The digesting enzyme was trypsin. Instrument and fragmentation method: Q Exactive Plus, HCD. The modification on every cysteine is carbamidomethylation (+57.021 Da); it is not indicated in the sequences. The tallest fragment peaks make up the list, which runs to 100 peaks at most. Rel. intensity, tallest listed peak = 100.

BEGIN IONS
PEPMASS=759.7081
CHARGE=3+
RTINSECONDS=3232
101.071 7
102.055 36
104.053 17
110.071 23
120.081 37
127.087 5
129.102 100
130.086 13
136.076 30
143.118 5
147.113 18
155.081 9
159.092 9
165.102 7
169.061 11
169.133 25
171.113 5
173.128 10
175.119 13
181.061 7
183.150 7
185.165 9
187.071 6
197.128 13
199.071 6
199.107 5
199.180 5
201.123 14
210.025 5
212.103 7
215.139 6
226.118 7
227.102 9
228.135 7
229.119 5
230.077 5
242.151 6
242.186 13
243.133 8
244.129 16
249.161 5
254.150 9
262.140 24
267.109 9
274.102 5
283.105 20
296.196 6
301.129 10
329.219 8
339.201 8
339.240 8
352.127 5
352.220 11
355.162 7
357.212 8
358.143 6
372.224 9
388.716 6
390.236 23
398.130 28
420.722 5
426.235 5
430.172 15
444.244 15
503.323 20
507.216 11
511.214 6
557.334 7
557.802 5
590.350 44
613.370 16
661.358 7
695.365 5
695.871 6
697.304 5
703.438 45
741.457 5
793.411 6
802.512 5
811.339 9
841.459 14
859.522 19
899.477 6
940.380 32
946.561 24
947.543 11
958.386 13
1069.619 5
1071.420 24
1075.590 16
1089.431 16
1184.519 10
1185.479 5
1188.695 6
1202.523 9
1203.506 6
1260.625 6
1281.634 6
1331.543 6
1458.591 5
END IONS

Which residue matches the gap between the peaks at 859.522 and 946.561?
The two peaks differ by 87.039; this matches serine (S), residue mass 87.032.

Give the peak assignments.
{"147.113": "y1", "262.140": "y2", "390.236": "y3", "503.323": "y4", "590.350": "y5", "703.438": "y6", "352.220": "y6²⁺", "802.512": "y7", "859.522": "y8", "946.561": "y9", "1075.590": "y10", "1188.695": "y11", "793.411": "y14²⁺", "187.071": "b2", "958.386": "b8", "1089.431": "b9", "1202.523": "b10", "1331.543": "b11", "129.102": "y1-H2O", "130.086": "y1-NH3", "244.129": "y2-H2O", "372.224": "y3-H2O", "169.061": "b2-H2O", "283.105": "b3-H2O", "398.130": "b4-H2O", "511.214": "b5-H2O", "811.339": "b7-H2O", "940.380": "b8-H2O", "1071.420": "b9-H2O", "1184.519": "b10-H2O", "1185.479": "b10-NH3", "1458.591": "b13-NH3", "102.055": "a1", "173.128": "int. IS-CO", "201.123": "int. IS", "215.139": "int. IE-CO", "229.119": "int. DL", "230.077": "int. ND", "242.186": "int. LK", "243.133": "int. IE", "267.109": "int. HE", "274.102": "int. ESG", "301.129": "int. YH", "329.219": "int. SLK", "357.212": "int. LKD", "430.172": "int. YHE", "444.244": "int. SLKD", "104.053": "immonium M", "110.071": "immonium H", "136.076": "immonium Y"}

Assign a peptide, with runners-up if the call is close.
EGNDLYHEMIESGVISLKDK
Estimated probability: 99%

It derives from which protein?
ATP synthase subunit beta (F6KMX5), residues 140 to 159.

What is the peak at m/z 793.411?
The annotation at m/z 793.411 is y14²⁺, which stands for the last 14 residues (HEMIESGVISLKDK), charge 2+.

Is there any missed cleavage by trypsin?
Cleavage was missed after K18, for a total of 1.